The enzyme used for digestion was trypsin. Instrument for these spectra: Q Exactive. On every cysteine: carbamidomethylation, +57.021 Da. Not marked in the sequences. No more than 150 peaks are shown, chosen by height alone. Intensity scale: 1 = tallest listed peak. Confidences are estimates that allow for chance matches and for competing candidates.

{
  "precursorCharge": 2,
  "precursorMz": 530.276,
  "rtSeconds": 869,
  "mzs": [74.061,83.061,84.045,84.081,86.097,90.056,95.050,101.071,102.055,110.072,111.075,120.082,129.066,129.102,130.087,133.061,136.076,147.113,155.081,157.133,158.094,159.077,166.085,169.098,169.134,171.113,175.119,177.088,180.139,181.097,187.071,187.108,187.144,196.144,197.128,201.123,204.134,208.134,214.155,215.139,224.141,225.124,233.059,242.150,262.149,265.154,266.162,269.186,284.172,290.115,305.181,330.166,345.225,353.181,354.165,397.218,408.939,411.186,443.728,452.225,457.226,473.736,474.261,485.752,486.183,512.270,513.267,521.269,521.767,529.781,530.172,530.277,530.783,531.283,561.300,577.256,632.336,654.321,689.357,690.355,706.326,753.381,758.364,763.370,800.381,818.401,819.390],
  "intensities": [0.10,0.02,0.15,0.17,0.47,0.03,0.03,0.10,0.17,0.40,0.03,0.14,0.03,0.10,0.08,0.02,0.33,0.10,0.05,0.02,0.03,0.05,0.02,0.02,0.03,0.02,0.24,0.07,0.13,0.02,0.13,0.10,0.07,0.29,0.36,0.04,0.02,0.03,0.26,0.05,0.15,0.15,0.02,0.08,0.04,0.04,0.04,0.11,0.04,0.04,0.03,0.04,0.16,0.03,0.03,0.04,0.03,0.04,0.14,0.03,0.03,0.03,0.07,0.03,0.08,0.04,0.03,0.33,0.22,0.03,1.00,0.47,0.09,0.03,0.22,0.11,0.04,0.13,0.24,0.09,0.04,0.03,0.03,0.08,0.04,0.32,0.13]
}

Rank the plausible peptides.
QLEGASEGLR
P(correct): 99%

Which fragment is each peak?
precursor++ = 530.277, imm. L/I = 86.097, precursor-H2O++ = 521.269, y8 = 818.401, a2 = 214.155, y7 = 689.357, y1 = 175.119, y5 = 561.300, precursor-H2O++ iso1 = 521.767, imm. E = 102.055, y3 = 345.225, b2-H2O = 224.141, imm. E-H2O = 84.045, b2-NH3 = 225.124, a1 = 101.071, precursor++ iso1 = 530.783, y7 iso1 = 690.355, b2 = 242.150, y6 = 632.336, b4-NH3 = 411.186, b3-H2O = 353.181, y1-NH3 = 158.094, b3-NH3 = 354.165, precursor++ iso2 = 531.283

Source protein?
Flagellar hook-length control protein-like C-terminal domain-containing protein (MXAN_2444, Q1D9K9), residues 274 to 283.

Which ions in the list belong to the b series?
b2.

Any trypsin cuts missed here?
None present.

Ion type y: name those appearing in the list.
y1, y3, y5, y6, y7 and y8.